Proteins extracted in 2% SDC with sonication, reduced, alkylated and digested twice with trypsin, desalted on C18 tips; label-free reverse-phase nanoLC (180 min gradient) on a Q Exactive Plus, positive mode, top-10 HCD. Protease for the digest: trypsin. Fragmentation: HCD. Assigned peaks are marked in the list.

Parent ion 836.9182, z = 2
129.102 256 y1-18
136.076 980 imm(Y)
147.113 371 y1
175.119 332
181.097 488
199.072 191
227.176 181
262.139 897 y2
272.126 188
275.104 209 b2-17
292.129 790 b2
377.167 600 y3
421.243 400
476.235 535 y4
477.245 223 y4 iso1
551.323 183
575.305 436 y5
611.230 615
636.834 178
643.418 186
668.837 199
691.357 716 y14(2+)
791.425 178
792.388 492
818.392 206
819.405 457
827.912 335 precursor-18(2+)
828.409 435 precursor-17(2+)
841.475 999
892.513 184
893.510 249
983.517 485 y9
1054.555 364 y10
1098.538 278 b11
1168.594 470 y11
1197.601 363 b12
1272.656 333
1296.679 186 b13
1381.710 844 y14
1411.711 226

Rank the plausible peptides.
YQGGVNAGHTIVVDDK
Assignment confidence: confident

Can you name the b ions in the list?
b2, b11, b12 and b13.